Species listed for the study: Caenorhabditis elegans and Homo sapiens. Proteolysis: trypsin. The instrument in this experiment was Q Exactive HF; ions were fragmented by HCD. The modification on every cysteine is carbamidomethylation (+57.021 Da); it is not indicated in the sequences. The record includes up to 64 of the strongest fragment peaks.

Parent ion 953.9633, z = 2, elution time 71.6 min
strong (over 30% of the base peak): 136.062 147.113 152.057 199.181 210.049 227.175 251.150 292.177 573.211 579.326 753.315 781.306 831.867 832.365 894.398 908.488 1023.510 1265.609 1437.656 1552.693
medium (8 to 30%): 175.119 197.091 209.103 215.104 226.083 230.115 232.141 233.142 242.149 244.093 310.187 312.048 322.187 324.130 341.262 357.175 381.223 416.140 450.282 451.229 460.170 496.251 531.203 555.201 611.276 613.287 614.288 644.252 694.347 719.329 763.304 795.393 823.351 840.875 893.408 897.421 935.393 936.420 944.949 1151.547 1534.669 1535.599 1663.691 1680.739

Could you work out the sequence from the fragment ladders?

Precursor at m/z 953.9633 and 2+, hence neutral mass 1905.912 Da.

y ladder, starting at 19.018 for water plus a proton, read from the C-terminus:
y1 147.113: +128.095 = K
y3 450.282: +303.169 = perhaps F + R (order unknown)
y4 579.326: +129.044 = E
y5 694.347: +115.021 = D
y6 795.393: +101.046 = T
y7 908.488: +113.095 = L/I
y8 1023.510: +115.022 = D
y10 1265.609: +242.099 = perhaps N + Q (order unknown)
y12 1437.656: +172.047 = perhaps D + G (order unknown)
y13 1552.693: +115.037 = D
y14 1680.739: +128.046 = Q
From the last y ion up to MH+: 226.18 = tentatively L/I + L/I

What the steps support is <gap 226.18>QD<gap 172.047><gap 242.099>DLTDE<gap 303.169>K; they leave the rest open. Mass does not tell L from I, so L stands for either.

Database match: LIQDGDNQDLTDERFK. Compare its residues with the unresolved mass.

LI weighs 226.168, for the gap of 226.18.
GD weighs 172.048, for the gap of 172.047.
NQ weighs 242.102, for the gap of 242.099.
RF weighs 303.170, for the gap of 303.169.
Whole peptide: calculated 1905.907 Da, measured 1905.912.

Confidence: almost certain
Assigned peaks: 147.11 (y1), 199.18 (a2), 227.18 (b2), 242.15 (internal IQ), 244.09 (internal QD), 357.18 (internal IQD), 416.14 (internal QDGD), 450.28 (y3), 579.33 (y4), 694.35 (y5), 719.33 (y12²⁺), 795.39 (y6), 831.87 (y14-H2O²⁺), 832.37 (y14-NH3²⁺), 840.88 (y14²⁺), 897.42 (y15²⁺), 908.49 (y7), 944.95 (parent-H2O²⁺), 1023.51 (y8), 1151.55 (y9), 1265.61 (y10), 1437.66 (y12), 1534.67 (y13-H2O), 1552.69 (y13), 1663.69 (y14-NH3), 1680.74 (y14)